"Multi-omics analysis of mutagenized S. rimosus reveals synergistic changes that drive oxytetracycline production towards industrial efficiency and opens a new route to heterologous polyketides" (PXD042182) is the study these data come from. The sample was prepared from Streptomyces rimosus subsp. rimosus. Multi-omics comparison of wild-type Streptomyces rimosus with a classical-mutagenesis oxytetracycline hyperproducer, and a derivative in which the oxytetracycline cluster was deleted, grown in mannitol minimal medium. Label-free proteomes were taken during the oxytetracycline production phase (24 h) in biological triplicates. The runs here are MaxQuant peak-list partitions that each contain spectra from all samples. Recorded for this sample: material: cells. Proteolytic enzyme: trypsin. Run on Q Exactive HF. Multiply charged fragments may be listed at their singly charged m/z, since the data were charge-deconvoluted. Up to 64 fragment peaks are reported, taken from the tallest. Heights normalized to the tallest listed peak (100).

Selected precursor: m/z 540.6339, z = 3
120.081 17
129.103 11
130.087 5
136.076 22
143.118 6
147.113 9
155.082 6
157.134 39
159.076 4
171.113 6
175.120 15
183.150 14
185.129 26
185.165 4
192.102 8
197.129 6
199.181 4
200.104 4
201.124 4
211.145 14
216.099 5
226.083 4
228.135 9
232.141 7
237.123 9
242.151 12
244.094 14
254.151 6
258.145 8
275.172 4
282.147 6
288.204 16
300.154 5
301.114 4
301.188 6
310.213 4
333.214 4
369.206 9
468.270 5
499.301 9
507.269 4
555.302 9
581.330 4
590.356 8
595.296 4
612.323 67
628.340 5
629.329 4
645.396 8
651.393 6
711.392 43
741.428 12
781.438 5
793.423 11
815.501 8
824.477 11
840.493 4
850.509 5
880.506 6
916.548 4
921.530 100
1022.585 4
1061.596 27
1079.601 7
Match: ALLNEGTPLVGSVHGR
Assignment confidence: 0.99
Other possibilities: none close
PTMs: none
Chemical formula: C70H118N22O22
Monoisotopic mass: 1618.8791 Da
Precursor error: +0.5 ppm
Intensity explained: 59%
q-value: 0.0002
Protein match: 15-cis-phytoene synthase (crtB3, A0ABY3YV35)
Protein positions: 249-264
Organism: Streptomyces rimosus
Residues the ladder does not order: A1-L2, L3-E5, V13-H14
Annotated peaks:
120.081 17 ?
129.103 11 ?
130.087 5 ?
136.076 22 ?
143.118 6 ?
147.113 9 ?
155.082 6 ?
157.134 39 a2
159.076 4 internal-GT
171.113 6 ?
175.120 15 y1
183.150 14 internal-PL-CO
185.129 26 b2
185.165 4 ?
192.102 8 ?
197.129 6 ?
199.181 4 ?
200.104 4 ?
201.124 4 ?
211.145 14 internal-PL
216.099 5 internal-NE-CO
226.083 4 internal-NE-H2O
228.135 9 internal-LN
232.141 7 y2
237.123 9 ?
242.151 12 ?
244.094 14 internal-NE
254.151 6 ?
258.145 8 ?
275.172 4 ?
282.147 6 ?
288.204 16 ?
300.154 5 ?
301.114 4 internal-NEG
301.188 6 ?
310.213 4 internal-PLV
333.214 4 ?
369.206 9 ?
468.270 5 y4
499.301 9 ?
507.269 4 ?
555.302 9 y5
581.330 4 ?
590.356 8 ?
595.296 4 y6-NH3
612.323 67 y6
628.340 5 ?
629.329 4 ?
645.396 8 ?
651.393 6 ?
711.392 43 y7
741.428 12 ?
781.438 5 ?
793.423 11 ?
815.501 8 ?
824.477 11 y8
840.493 4 ?
850.509 5 ?
880.506 6 ?
916.548 4 ?
921.530 100 y9
1022.585 4 y10
1061.596 27 y11-H2O
1079.601 7 y11